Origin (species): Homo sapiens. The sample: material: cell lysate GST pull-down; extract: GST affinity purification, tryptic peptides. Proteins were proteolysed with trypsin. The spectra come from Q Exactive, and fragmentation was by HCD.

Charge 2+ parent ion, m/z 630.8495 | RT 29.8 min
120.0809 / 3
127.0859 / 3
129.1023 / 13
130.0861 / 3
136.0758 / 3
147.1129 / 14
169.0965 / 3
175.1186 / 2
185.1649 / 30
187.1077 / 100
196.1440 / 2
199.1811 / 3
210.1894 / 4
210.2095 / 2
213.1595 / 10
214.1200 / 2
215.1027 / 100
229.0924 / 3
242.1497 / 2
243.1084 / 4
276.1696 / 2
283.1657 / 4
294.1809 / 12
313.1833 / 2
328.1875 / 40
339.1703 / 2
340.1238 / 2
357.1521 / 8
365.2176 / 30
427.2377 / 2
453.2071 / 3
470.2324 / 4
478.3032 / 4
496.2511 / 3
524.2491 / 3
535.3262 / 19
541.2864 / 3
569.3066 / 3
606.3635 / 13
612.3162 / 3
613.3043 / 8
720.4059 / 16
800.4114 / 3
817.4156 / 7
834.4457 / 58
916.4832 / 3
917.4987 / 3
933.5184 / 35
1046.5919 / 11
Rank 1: DVLVNNAGIAFK
Conf.: 99%
Runners-up: none found
Modified residues: none
Chemical formula: C57H93N15O17
Explained intensity: 88%
Cleavages seen: 10 of 11
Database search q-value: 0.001
Protein match: Carbonyl reductase [NADPH] 1 (CBR1, P16152)
Protein positions: 85-96
Precursor neutral mass: 1259.684 Da
Cleavage: one end was not made by the enzyme
Order not shown by the fragments: D1-V2
Identified fragments: 120.0809 = Imm-F, 129.1023 = y1-H2O, 130.0861 = y1-NH3, 147.1129 = y1, 185.1649 = internal-VL-CO, 187.1077 = a2, 213.1595 = internal-VL, 214.1200 = internal-VN, 215.1027 = b2, 229.0924 = internal-NN, 242.1497 = internal-AGI, 243.1084 = internal-NAG, 276.1696 = y2-H2O, 294.1809 = y2, 328.1875 = b3, 357.1521 = internal-NNAG, 365.2176 = y3, 478.3032 = y4, 535.3262 = y5, 606.3635 = y6, 720.4059 = y7, 817.4156 = y8-NH3, 834.4457 = y8, 916.4832 = y9-NH3, 933.5184 = y9, 1046.5919 = y10